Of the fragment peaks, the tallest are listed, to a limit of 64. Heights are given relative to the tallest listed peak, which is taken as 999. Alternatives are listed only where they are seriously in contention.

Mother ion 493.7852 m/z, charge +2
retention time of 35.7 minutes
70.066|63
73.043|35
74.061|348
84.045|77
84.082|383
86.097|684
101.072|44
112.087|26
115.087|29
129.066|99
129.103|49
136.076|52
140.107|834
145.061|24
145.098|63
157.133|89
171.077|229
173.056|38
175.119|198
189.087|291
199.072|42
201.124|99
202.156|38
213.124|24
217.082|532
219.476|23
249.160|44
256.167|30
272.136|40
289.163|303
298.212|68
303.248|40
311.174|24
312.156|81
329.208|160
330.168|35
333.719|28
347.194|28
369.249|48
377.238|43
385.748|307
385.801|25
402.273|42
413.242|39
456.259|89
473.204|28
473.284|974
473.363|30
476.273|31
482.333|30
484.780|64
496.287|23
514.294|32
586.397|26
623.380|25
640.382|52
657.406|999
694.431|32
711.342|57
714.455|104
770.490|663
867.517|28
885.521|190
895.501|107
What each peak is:
175.119 → y1
289.163 → y2
473.284 → y3
657.406 → y4
329.208 → y4(2+)
770.490 → y5
385.748 → y5(2+)
885.521 → y6
217.082 → b2
330.168 → b3
514.294 → b4
272.136 → y2-NH3
456.259 → y3-NH3
640.382 → y4-NH3
377.238 → y5-NH3(2+)
199.072 → b2-H2O
312.156 → b3-H2O
74.061 → a1
189.087 → a2
484.780 → precursor-H2O(2+)
298.212 → LK[Propionyl] internal
369.249 → K[Propionyl]K[Propionyl] internal
413.242 → DLK[Propionyl] internal
482.333 → LK[Propionyl]K[Propionyl] internal
86.097 → Imm-L/I
112.087 → Imm-R-NH3
Putative IDs:
- TDLK[Propionyl]K[Propionyl]NR (confidence 0.90)
Chemical formula: C42H75N13O14
Precursor mass error: +0.2 ppm
Explained intensity: 68%
Bonds covered: 6 of 6
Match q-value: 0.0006
Neutral mass: 985.556 Da
Residues the ladder does not order: none

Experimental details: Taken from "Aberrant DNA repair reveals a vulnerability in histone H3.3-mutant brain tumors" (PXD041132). The sample was obtained from Homo sapiens. Protease: trypsin. Data were collected with HCD fragmentation on Q Exactive HF.